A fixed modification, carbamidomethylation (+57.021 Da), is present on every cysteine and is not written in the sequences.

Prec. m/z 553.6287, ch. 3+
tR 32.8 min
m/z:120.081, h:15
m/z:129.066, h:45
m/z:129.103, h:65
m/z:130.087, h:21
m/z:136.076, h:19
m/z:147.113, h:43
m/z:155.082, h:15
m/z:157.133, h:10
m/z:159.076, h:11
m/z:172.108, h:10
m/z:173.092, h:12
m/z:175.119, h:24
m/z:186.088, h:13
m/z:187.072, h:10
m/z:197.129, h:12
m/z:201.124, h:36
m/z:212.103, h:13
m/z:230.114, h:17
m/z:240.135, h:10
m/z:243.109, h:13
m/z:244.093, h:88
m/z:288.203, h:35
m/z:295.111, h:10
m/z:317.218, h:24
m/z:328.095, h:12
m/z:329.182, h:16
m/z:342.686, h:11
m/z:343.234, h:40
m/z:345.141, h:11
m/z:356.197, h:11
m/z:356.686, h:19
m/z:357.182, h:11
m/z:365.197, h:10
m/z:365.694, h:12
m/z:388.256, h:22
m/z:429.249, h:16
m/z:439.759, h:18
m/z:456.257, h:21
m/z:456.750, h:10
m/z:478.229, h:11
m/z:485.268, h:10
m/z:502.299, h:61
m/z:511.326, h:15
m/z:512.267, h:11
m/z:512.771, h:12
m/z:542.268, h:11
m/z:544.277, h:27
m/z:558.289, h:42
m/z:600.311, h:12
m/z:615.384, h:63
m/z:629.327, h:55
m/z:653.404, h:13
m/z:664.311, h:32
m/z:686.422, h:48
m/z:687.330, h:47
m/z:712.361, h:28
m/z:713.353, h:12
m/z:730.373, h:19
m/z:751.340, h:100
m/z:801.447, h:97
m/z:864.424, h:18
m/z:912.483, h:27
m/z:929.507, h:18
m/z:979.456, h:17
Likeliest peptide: KQTAEATQDAINAGIK
Confidence: 0.99
PTMs: none
Formula: C69H119N21O26
Share of listed intensity explained: 61%
Bond coverage: 11 of 15
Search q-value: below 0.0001
Source protein: DUF1995 domain-containing protein (Esi_0088_0071, D7G8C6)
Position in protein: 86-101
Taxon: Ectocarpus siliculosus
Observed mass: 1657.864 Da
Fragment annotation: 120.08 b2-H2O^2 | 129.07 internal AG | 129.10 y1-H2O | 130.09 y1-NH3 | 147.11 y1 | 155.08 internal TA-H2O | 159.08 internal DA-CO | 173.09 internal TA | 186.09 internal NA | 187.07 internal DA | 212.10 internal QT-H2O | 230.11 internal QT | 240.14 b2-NH3 | 243.11 internal NAG | 244.09 internal QD | 317.22 y3 | 345.14 internal TQD | 356.69 b7-H2O^2 | 365.69 b7^2 | 388.26 y4 | 429.25 b4 | 478.23 b9-H2O^2 | 485.27 y5-NH3 | 502.30 y5 | 558.29 b5 | 615.38 y6 | 629.33 b6 | 686.42 y7 | 712.36 b7-H2O | 713.35 b7-NH3 | 730.37 b7 | 801.45 y8 | 912.48 y9-NH3 | 929.51 y9

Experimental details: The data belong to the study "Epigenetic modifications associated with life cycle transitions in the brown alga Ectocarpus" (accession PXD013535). Taxon: Ectocarpus siliculosus. Sample details: strain: Ec32; material: histones from isolated nuclei; extract: acid-extracted histones, SDS-PAGE gel band, protease digest. Protease for the digest: trypsin. Measured on Q Exactive HF-X (HCD).